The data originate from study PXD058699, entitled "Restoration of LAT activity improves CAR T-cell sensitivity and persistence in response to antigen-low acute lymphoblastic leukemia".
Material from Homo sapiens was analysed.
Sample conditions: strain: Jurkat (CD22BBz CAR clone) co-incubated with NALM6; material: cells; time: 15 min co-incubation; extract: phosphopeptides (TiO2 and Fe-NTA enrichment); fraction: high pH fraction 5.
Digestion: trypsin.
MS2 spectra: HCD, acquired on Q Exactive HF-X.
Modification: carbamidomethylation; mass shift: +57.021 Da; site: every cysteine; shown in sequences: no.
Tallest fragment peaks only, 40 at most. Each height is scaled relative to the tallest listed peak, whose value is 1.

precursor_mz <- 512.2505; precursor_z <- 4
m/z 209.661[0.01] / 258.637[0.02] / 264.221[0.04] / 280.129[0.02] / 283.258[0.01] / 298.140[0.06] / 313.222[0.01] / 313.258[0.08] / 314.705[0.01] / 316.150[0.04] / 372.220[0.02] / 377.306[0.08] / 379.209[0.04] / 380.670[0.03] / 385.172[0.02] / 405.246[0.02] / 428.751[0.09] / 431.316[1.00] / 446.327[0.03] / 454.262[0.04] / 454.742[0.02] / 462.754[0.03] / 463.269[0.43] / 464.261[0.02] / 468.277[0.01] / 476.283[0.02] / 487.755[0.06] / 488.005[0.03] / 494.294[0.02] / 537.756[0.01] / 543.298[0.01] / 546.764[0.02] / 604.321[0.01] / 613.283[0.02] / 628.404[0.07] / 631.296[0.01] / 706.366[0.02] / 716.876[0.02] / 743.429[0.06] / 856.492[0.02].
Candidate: HGLAHDEMK(+4.03)S(+79.97)PR(+6.02)EPGYK(+4.03) (confidence 0.90)
PTMs: a SILAC label on K9, phosphorylation on S10, a heavy SILAC label on R12 and a SILAC label on K17 | Chemical formula: C78[13C]6H123[2H]8N26O29PS | Theoretical neutral mass: 2044.9737 Da | Error: -0.4 ppm | Intensity explained: 17% | From protein: Thyroid hormone receptor-associated protein 3 (THRAP3, Q9Y2W1) | Position in protein: 689-705 | Measured neutral mass: 2044.973 Da | Residues whose order the peaks leave open: H1-A4, M8-S10, P11-E13, P14-K17
Peak labels:
y4 468.277
y7 856.492
y7^2+ 428.751
b4 379.209
b5^2+ 258.637
b6 631.296
b6^2+ 316.150
b7^2+ 380.670
y12-H3PO4^2+ 716.876
b6-H2O 613.283
b10-H3PO4^2+ 546.764
precursor-H3PO4^4+ 487.755
PR(+6.02)EPG internal 543.298
PR(+6.02)EPGY internal 706.366
precursor-H3PO4^4+ iso1 488.005